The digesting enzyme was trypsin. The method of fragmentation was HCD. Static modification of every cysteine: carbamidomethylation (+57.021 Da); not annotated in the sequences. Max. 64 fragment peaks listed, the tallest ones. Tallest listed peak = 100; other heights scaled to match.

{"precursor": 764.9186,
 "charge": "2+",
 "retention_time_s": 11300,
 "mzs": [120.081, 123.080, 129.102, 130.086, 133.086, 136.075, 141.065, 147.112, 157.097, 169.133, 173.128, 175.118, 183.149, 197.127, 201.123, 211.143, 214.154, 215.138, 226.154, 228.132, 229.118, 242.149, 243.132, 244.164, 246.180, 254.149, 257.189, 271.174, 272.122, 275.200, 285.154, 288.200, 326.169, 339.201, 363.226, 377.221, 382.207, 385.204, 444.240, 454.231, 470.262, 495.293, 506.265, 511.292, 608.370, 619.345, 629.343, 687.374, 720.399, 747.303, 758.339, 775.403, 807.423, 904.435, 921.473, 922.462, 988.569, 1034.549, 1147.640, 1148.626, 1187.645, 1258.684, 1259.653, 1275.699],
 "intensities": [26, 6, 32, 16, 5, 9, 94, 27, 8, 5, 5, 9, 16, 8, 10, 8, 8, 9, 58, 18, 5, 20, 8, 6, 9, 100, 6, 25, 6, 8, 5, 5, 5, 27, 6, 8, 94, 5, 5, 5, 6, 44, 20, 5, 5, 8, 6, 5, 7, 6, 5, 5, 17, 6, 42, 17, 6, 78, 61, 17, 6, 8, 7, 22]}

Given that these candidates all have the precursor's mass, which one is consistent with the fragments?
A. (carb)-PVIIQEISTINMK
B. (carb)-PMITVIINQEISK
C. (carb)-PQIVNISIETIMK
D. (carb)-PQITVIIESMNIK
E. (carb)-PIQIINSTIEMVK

(carb)-PIQIINSTIEMVK, choice E. In terms of matched b and y ions, the counts are 2 for A, 2 for B, 4 for C, 4 for D and 16 for E.

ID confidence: 0.99
Assigned peaks: b_2 (254.149), b_1 (141.065), b_3 (382.207), y_9 (1034.549), y_10 (1147.640), a_2 (226.154), b_4 (495.293), y_8 (921.473), y_1-H2O (129.102), y_1 (147.112), y_11 (1275.699), internal-IQ (242.149), y_4 (506.265), internal-IN (228.132), y_7 (807.423), y_1-NH3 (130.086), y_2 (246.180), internal-TI (215.138), internal-IQ-CO (214.154), internal-TI-H2O (197.127), y_3 (377.221), y_5 (619.345), internal-IE (243.132), y_11-NH3 (1258.684), y_6 (720.399), y_11-H2O++ (629.343), y_8-NH3 (904.435), b_5 (608.370)